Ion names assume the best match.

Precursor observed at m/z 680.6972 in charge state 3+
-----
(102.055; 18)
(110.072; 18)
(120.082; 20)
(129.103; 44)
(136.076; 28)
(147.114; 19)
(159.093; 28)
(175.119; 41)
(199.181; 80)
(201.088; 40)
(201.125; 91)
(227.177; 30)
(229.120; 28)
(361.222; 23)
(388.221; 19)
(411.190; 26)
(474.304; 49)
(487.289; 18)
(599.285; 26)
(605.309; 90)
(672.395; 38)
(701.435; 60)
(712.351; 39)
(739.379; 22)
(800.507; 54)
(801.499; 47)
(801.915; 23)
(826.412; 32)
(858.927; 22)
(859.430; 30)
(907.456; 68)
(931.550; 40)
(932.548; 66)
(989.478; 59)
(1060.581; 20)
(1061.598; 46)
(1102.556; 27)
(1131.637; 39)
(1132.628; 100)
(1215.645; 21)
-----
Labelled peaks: 102.055 [imm E] | 110.072 [imm H] | 129.103 [y1-H2O] | 136.076 [imm Y] | 147.114 [y1] | 199.181 [a2] | 227.177 [b2] | 388.221 [y4] | 487.289 [y5] | 605.309 [y17 3+] | 739.379 [y7] | 826.412 [y8] | 858.927 [y16 2+] | 859.430 [y16 2+ isotope] | 907.456 [y17 2+] | 989.478 [y9] | 1102.556 [y10] | 1215.645 [y11]
Suggested sequence: LLPDGSLELIYSHDVGPSK (99%)
Mods: none
Calculated monoisotopic mass: 2039.0575 Da
Bond coverage: 10 of 18
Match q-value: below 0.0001
Neutral mass: 2039.070 Da
Apparently also in the isolation window: EVAEMVNIISVR (2+), giving 175.119 [y1] | 229.120 [b2] | 361.222 [y3] | 474.304 [y4] | 701.435 [y6] | 800.507 [y7] | 931.550 [y8]

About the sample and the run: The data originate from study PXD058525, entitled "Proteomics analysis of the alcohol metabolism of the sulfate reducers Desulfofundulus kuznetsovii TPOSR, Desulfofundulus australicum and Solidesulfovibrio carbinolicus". Experimental condition: material: cells; genotype: wild type; treatment: electron donor: methanol; dose: 20 mM; medium: sulfate basal medium with cobalt and vitamin B12; time: mid-exponential phase. Proteins were subjected to digestion with trypsin. Acquisition details: instrument Orbitrap Exploris 480, fragmentation HCD.